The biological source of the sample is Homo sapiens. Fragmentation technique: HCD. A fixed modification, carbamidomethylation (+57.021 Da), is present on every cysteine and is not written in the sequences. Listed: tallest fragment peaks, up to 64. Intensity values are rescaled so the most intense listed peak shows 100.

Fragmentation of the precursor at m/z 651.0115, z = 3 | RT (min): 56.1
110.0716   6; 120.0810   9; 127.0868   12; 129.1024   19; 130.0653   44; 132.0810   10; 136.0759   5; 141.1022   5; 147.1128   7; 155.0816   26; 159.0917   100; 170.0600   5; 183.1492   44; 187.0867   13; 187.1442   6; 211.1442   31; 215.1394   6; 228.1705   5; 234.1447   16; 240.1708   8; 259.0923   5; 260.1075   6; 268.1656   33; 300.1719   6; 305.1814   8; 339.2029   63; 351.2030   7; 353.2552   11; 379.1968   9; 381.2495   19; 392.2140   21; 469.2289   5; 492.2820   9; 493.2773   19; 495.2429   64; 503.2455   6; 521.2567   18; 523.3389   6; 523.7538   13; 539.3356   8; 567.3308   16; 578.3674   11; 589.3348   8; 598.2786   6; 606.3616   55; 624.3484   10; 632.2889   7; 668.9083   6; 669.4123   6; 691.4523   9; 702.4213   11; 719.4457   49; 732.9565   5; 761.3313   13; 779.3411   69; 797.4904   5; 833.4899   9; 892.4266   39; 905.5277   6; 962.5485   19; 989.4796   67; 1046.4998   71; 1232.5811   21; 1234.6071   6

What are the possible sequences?
PLQPGLLWGPLEEESASK
Chance of being right: 99%

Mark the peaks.
147.1128 = y1, 234.1447 = y2, 305.1814 = y3, 392.2140 = y4, 521.2567 = y5, 779.3411 = y7, 892.4266 = y8, 989.4796 = y9, 495.2429 = y9++, 1046.4998 = y10, 523.7538 = y10++, 1232.5811 = y11, 211.1442 = b2, 339.2029 = b3, 493.2773 = b5, 606.3616 = b6, 719.4457 = b7, 905.5277 = b8, 962.5485 = b9, 129.1024 = y1-H2O, 503.2455 = y5-H2O, 632.2889 = y6-H2O, 761.3313 = y7-H2O, 589.3348 = b6-NH3, 702.4213 = b7-NH3, 183.1492 = a2, 578.3674 = a6, 691.4523 = a7, 127.0868 = PG-CO internal, 155.0816 = PG internal, 259.0923 = EE internal, 268.1656 = PGL internal, 300.1719 = LW internal, 381.2495 = PGLL internal, 469.2289 = PLEE internal, 567.3308 = PGLLW internal, 624.3484 = PGLLWG internal, 159.0917 = imm(W)

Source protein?
Zinc finger protein 408 (ZNF408, Q9H9D4), residues 81 to 98.

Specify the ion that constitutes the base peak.
m/z 159.0917 is assigned as imm(W), that is, the immonium ion of tryptophan.

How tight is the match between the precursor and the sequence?
The theoretical m/z is 651.0106, which gives an error of +1.4 ppm.

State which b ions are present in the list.
b2, b3, b5, b6, b7, b8 and b9.